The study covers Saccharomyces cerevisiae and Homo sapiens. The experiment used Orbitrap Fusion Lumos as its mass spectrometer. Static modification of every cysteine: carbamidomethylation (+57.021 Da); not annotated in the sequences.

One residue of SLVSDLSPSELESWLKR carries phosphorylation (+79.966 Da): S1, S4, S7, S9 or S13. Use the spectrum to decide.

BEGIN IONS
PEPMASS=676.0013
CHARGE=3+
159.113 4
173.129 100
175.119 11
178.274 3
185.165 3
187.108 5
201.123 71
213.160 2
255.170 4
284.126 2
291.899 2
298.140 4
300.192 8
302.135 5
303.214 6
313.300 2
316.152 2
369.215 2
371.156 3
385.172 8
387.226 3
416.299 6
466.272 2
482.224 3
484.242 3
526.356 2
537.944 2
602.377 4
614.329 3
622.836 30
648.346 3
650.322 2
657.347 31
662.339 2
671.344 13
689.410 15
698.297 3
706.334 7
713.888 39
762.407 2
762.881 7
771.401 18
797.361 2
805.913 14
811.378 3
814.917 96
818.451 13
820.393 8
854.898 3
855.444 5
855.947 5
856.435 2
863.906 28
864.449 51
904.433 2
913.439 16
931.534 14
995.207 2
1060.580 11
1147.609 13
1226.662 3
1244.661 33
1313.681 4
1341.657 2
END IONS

The ions y10²⁺ at 622.836, y9 at 1147.609 and y10 at 1244.661 fit S7 and not S9. The fragment evidence, y11²⁺ at 706.334, y12²⁺ at 762.881 and y13²⁺ at 820.393, agrees with S7 but not with S4. A modification at S7 accounts for b2 at 201.123, y14²⁺ at 863.906 and y15²⁺ at 913.439, whereas one at S1 does not. The modification resides on S7; written in full, SLVSDLS(+79.97)PSELESWLKR.

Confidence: very high
Peaks accounted for:
| m/z | ion |
|---|---|
| 159.113 | internal VS-CO |
| 173.129 | a2 |
| 175.119 | y1 |
| 185.165 | internal LV-CO |
| 187.108 | internal VS |
| 201.123 | b2 |
| 213.160 | internal LV |
| 284.126 | internal VSD-H2O |
| 298.140 | internal SDL-H2O |
| 300.192 | b3 |
| 302.135 | internal VSD |
| 303.214 | y2 |
| 316.152 | internal SDL |
| 369.215 | b4-H2O |
| 387.226 | b4 |
| 416.299 | y3 |
| 466.272 | y7²⁺ |
| 484.242 | b5-H2O |
| 602.377 | y4 |
| 622.836 | y10²⁺ |
| 657.347 | y11-H3PO4²⁺ |
| 689.410 | y5 |
| 706.334 | y11²⁺ |
| 713.888 | y12-H3PO4²⁺ |
| 762.881 | y12²⁺ |
| 771.401 | y13-H3PO4²⁺ |
| 811.378 | y13-H2O²⁺ |
| 814.917 | y14-H3PO4²⁺ |
| 818.451 | y6 |
| 820.393 | y13²⁺ |
| 854.898 | y14-H2O²⁺ |
| 863.906 | y14²⁺ |
| 864.449 | y15-H3PO4²⁺ |
| 904.433 | y15-H2O²⁺ |
| 913.439 | y15²⁺ |
| 931.534 | y7 |
| 1060.580 | y8 |
| 1147.609 | y9 |
| 1226.662 | y10-H2O |
| 1244.661 | y10 |
| 1313.681 | y11-H3PO4 |